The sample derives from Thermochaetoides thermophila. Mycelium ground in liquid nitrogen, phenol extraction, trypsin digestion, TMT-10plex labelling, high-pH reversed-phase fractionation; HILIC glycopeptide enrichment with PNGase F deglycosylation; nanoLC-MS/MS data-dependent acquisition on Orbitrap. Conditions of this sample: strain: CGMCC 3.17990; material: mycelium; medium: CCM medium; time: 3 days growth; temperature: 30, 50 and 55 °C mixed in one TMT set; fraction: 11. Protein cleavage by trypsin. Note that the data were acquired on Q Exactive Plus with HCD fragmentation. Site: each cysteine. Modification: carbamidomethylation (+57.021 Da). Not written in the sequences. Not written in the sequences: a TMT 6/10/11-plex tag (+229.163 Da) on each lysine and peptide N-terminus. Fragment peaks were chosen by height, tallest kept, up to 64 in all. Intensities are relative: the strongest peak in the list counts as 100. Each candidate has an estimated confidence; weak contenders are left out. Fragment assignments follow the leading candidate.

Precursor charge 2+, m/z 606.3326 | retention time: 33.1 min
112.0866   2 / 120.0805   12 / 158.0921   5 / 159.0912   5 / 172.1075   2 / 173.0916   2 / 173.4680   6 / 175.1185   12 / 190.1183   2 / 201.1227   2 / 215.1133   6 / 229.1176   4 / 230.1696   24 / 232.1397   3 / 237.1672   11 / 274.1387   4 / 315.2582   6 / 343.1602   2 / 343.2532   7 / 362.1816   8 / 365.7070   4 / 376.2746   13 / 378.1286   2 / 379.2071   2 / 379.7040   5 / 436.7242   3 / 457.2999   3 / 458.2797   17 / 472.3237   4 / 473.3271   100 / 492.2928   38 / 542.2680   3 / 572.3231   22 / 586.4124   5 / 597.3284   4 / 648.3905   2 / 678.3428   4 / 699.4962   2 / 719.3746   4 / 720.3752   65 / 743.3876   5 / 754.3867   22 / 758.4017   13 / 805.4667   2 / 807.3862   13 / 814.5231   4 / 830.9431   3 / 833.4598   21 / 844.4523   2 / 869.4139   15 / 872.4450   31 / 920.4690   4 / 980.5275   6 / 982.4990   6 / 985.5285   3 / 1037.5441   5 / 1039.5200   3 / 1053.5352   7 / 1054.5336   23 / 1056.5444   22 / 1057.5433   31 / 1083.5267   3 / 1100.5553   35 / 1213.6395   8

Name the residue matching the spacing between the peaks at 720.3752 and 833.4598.
It works out to 113.0846, which fits leucine or isoleucine (L/I) (residue mass 113.0841).

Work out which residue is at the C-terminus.
Arginine [R].

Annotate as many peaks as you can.
ion	m/z
y1	175.1185
y2	232.1397
y3	379.2071
y4	492.2928
y6	754.3867
y7	869.4139
b1	343.2532
b2	458.2797
b4	720.3752
b5	833.4598
b6	980.5275
b7	1037.5441
y1-NH3	158.0921
y2-NH3	215.1133
y3-NH3	362.1816
a1	315.2582
a5	805.4667
precursor-H2O(2+)	597.3284
internal DFD	378.1286
imm(R-NH3)	112.0866
imm(F)	120.0805
cleaved tag	230.1696

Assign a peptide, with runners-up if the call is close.
IDFDIFGR
Certainty: near certain
Could also be: -

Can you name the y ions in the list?
y1, y2, y3, y4, y6 and y7.

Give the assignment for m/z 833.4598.
m/z: 833.4598 | Ion: b5 | Description: the first 5 residues (IDFDI), charge 1+

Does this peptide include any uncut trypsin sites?
Missed cleavages: none.

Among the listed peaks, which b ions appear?
b1, b2, b4, b5, b6 and b7.